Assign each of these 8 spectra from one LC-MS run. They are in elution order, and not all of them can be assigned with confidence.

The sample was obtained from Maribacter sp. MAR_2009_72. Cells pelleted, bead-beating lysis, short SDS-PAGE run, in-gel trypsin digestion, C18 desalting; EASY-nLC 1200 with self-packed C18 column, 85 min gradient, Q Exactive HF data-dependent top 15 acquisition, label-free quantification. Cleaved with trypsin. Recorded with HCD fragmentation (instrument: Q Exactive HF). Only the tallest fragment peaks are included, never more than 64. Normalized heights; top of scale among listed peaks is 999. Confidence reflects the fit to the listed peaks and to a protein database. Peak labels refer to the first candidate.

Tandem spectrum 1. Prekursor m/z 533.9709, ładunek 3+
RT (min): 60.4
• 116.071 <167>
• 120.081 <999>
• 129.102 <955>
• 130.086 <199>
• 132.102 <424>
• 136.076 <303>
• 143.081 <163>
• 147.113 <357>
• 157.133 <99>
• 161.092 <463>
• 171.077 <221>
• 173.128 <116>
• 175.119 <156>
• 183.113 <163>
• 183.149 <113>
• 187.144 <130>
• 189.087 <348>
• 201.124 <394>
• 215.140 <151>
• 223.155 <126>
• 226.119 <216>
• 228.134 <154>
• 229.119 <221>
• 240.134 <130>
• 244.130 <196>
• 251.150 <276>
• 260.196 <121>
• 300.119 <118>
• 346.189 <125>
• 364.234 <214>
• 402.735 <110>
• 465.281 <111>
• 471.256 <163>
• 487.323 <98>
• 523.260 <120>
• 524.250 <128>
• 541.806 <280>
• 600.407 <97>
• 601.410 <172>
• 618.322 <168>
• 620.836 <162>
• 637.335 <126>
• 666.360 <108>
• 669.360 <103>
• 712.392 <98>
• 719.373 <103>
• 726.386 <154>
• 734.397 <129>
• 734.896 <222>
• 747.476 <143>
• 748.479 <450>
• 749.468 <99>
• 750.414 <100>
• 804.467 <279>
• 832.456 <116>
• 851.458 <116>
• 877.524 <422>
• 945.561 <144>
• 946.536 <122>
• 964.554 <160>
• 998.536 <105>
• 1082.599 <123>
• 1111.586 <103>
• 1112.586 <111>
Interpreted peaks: y1 +I (132.102), b2 +ID (229.119), b4 +KN (471.256), b5 +F (618.322), b6 +T (719.373), b7 +L (832.456), b9 +LH (1082.599), b9²⁺ (541.806), b13²⁺ (734.397), y2-H2O (228.134), y6-NH3 (637.335), y7-NH3 (750.414), y9-NH3 (964.554), y13-NH3²⁺ (734.896), a2 (201.124), a7 (804.467), internal LLH (364.234), internal TLLH (465.281), F immonium (120.081)
Leading candidate: IDKNFTLLHITGNI at M+1
ID confidence: 0.95
Elemental formula: C73H119N19O21; Calculated monoisotopic mass: 1597.8828 Da; Order not fixed by the main ion series: I1-D2, K3-N4, L8-H9, I10-N13

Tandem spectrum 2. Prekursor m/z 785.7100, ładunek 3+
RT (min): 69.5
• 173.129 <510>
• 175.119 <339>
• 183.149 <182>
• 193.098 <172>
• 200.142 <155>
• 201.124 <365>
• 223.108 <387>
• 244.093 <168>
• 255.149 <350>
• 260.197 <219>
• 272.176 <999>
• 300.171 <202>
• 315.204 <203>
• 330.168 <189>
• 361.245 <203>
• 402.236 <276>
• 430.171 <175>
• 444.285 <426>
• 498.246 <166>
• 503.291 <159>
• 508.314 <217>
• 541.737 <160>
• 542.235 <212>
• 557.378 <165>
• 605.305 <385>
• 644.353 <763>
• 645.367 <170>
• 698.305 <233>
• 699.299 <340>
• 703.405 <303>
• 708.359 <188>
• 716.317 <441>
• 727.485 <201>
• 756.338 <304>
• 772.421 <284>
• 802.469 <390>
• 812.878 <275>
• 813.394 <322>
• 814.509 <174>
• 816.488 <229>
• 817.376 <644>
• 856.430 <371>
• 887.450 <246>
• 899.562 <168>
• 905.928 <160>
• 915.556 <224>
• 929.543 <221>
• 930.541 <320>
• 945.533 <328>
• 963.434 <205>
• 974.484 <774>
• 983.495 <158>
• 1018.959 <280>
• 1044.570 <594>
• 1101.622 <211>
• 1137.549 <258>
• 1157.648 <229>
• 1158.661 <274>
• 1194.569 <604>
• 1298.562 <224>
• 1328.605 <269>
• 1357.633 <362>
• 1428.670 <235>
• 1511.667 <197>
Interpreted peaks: y2 +LK (260.197), y3 +T (361.245), y4 +F (508.314), y6 +TY (772.421), y7 +D (887.450), y8 +S (974.484), y9 +Y (1137.549), y10 +G (1194.569), y11 +Y (1357.633), y12 +A (1428.670), b7 (716.317), b7-H2O (698.305), b7-NH3 (699.299)
Leading candidate: ATVDNTNPLAYGYSDTYFTLK at M+1
ID confidence: 0.98
Elemental formula: C107H156N24O36; Calculated monoisotopic mass: 2353.1114 Da; Order not fixed by the main ion series: A1-N7, P8-L9, T16-Y17, L20-K21

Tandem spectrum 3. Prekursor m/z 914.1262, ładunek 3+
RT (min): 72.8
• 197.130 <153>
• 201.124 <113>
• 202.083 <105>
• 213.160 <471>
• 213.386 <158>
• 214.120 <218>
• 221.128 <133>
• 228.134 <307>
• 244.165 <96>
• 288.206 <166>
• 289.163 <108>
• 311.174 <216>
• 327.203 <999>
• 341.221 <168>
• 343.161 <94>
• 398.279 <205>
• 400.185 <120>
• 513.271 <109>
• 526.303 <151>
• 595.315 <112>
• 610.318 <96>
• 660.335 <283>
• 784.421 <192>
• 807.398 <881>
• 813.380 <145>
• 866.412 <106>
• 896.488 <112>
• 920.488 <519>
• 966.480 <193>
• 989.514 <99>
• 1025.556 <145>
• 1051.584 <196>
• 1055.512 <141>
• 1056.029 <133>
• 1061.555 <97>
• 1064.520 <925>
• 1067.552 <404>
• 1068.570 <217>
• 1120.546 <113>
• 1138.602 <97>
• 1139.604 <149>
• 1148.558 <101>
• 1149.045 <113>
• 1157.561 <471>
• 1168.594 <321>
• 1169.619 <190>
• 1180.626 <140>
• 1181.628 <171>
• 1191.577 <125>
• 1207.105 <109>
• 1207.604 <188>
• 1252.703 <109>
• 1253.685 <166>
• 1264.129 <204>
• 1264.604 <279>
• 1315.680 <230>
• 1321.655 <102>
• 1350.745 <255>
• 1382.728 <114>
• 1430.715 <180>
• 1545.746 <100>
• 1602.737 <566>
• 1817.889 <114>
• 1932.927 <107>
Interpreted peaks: y2 +LR (288.206), y5 +NEE (660.335), y6 +F (807.398), y7 +I (920.488), y8 +F (1067.552), y9 +T (1168.594), y10 +F (1315.680), y11 +D (1430.715), y12 +D (1545.746), y13 +G (1602.737), y15 +SK (1817.889), y16²⁺ +N (966.480), y18²⁺ +PV (1064.520), y20²⁺ +GE (1157.561), y21²⁺ +V (1207.105), y22²⁺ +N (1264.129), b2 +VL (213.160), b3 +N (327.203), y18-H2O²⁺ (1055.512), y18-NH3²⁺ (1056.029), y19-NH3²⁺ (1120.546), y20-H2O²⁺ (1148.558), y20-NH3²⁺ (1149.045), b6-NH3 (595.315), internal PV (197.130), internal NS (202.083), internal NV (214.120), internal LN (228.134), internal PVN (311.174), internal NVGE (400.185), internal PVNSK (526.303), y21²⁺+i (1207.604)
Leading candidate: VLNVGEPVNSKGDDFTFIFNEELR at M+1
ID confidence: 0.99
Elemental formula: C123H187N31O40; Calculated monoisotopic mass: 2738.3552 Da; Order not fixed by the main ion series: V1-L2, G5-E6, P7-V8, S10-K11, N20-E22, L23-R24

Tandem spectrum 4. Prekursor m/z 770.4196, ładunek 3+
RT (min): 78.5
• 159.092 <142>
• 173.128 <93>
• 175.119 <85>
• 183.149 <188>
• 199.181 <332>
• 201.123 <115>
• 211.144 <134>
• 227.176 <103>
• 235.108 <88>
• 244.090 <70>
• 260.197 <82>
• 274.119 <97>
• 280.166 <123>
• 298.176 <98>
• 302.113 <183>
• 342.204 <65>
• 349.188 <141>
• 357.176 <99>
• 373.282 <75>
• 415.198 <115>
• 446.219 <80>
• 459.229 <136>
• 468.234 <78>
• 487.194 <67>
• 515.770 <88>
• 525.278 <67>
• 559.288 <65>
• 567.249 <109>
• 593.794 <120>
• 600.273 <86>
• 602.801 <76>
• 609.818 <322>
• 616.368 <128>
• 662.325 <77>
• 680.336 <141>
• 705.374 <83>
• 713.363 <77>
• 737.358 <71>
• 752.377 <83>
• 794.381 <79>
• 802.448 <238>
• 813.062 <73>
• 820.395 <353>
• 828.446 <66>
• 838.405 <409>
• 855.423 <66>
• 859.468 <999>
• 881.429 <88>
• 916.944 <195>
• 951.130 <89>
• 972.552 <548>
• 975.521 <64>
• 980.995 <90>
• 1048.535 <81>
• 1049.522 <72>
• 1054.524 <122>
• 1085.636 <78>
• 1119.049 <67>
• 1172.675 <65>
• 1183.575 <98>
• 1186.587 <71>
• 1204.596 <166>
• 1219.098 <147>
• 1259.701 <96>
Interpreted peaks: y2 +LK (260.197), y3 +L (373.282), y5 +NE (616.368), y6 +W (802.448), y7 +G (859.468), y8 +L (972.552), y9 +L (1085.636), y10 +S (1172.675), y11 +S (1259.701), b5 (567.249), b6 +I (680.336), b7 +G (737.358), b8 +T (838.405), b9²⁺ +P (468.234), b10 +L (1048.535), b6-H2O (662.325), b8-H2O (820.395), b9-H2O²⁺ (459.229), b10-H2O²⁺ (515.770), b11-H2O²⁺ (559.288), b12-H2O (1204.596), b12-H2O²⁺ (602.801), internal LS-CO (173.128), internal PL-CO (183.149), internal LL-CO (199.181), internal LS (201.123), internal PL (211.144), internal LL (227.176), internal PLS-H2O (280.166), internal PLS (298.176), internal NEL (357.176), internal GWNE (487.194), W immonium (159.092)
Leading candidate: ETAHQIGTPLSSLLGWNELLK at M+2
ID confidence: 0.90
Could also be: ETAHQIGTPLSSLLGWNEILK at M+2 - 0.10
Elemental formula: C104H167N27O32; Calculated monoisotopic mass: 2306.2270 Da; Order not fixed by the main ion series: E1-Q5, N17-E18, L20-K21

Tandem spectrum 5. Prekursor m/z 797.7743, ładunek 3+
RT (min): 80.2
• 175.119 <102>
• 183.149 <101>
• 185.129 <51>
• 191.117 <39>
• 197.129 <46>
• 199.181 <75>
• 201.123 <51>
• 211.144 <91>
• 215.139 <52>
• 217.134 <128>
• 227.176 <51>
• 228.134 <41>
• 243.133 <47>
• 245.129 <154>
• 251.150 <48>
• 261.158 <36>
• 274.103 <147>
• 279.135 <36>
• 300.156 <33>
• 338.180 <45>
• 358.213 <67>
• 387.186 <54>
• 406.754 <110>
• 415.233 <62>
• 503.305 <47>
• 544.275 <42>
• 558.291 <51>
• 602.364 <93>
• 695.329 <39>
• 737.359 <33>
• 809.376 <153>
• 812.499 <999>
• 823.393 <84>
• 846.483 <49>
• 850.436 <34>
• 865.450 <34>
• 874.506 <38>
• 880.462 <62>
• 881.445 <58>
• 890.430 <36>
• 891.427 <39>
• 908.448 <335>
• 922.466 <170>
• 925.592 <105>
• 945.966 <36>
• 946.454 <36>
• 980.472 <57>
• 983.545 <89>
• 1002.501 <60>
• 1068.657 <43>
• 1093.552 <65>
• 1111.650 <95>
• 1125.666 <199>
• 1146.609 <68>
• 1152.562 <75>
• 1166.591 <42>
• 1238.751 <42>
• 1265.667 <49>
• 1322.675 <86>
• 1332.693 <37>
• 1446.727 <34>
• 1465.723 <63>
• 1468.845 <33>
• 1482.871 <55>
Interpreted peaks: no ion series assigned
Leading candidate: no peptide assigned

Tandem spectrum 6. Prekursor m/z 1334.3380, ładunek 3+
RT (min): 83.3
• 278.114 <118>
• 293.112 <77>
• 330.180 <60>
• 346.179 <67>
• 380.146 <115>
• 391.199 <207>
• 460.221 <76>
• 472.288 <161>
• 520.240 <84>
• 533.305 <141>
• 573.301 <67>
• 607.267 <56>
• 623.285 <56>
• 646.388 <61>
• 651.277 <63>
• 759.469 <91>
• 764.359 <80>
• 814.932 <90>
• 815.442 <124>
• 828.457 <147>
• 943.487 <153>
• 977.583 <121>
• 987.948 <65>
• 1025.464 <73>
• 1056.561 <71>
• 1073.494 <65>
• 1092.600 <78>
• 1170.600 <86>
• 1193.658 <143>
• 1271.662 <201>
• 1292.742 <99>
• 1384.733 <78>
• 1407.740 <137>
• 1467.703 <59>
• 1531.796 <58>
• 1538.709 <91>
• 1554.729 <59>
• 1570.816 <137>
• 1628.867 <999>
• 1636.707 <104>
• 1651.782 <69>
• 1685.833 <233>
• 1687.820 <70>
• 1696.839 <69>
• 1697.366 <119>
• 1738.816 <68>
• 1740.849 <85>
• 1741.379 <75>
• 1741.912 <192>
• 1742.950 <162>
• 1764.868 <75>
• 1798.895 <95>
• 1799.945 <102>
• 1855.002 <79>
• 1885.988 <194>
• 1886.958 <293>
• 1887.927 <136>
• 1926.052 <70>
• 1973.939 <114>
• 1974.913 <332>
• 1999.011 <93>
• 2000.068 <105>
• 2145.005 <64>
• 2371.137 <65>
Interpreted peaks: y4 (472.288), y7 +LNE (828.457), y8 +D (943.487), y9 +L (1056.561), y10 +N (1170.600), y11 +T (1271.662), y12 +L (1384.733), y13 +F (1531.796), y14 +P (1628.867), y14²⁺ (814.932), y16 +II (1855.002), y17 +A (1926.052), y30²⁺ (1697.366), y31²⁺ +S (1740.849), y33²⁺ +YE (1886.958), b3 +NIY (391.199), b4 +E (520.240), b5 +S (607.267), b19²⁺ (1073.494), b31²⁺ (1764.868), internal YE (293.112), internal YES (380.146), internal PFLTN (573.301)
Leading candidate: NIYESPN[Deamidated]FDELSEDHAVLAIIPFLTNLDLNEPISR at M+1
ID confidence: 0.60
Could also be: NIYESPNFDELSEDHAVLAIIPFLTNLDLNEPISR at M+2 - 0.30

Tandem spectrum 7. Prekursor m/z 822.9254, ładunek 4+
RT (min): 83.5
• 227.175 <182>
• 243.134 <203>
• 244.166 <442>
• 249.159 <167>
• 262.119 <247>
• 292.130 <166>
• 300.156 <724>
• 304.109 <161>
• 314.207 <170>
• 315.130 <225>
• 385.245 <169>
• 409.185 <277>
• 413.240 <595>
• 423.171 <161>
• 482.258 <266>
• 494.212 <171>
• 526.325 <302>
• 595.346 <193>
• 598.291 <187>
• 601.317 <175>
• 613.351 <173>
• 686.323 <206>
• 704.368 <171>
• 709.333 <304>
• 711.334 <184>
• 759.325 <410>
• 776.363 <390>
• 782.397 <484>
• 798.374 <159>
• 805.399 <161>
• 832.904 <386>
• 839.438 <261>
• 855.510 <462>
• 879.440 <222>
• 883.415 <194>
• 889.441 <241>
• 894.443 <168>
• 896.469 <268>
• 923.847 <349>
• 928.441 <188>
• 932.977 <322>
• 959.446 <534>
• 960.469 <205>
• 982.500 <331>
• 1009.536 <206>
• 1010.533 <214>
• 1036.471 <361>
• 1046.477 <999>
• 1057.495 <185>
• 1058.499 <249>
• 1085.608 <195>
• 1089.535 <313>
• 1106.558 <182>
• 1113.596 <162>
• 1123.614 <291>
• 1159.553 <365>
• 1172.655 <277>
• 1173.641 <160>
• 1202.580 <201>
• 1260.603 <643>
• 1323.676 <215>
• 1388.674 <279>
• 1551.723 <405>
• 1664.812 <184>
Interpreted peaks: y9 (1089.535), y13²⁺ (782.397)
Leading candidate: LGASALM[Oxidation]QGLADGYFVLPYTIGDYLSHEIR at M+2
ID confidence: 0.45

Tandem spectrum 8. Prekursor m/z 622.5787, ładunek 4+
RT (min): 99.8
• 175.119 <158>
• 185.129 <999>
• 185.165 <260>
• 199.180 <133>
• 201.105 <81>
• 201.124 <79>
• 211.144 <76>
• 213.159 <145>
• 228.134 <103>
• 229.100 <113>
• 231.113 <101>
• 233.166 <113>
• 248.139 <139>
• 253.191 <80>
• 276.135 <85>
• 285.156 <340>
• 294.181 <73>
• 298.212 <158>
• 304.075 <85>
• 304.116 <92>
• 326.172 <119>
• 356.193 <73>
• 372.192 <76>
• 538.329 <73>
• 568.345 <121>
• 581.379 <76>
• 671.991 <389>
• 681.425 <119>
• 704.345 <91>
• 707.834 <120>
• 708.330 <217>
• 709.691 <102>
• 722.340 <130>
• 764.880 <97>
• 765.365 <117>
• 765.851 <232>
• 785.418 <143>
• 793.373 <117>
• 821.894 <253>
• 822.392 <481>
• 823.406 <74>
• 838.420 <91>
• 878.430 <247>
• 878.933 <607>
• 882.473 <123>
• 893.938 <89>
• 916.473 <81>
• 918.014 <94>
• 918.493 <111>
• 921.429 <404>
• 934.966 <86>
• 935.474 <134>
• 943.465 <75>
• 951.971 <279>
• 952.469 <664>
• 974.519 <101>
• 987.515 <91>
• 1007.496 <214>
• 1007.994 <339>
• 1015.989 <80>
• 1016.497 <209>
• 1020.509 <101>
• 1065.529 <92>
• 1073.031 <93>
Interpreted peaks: no ion series assigned
Leading candidate: unidentified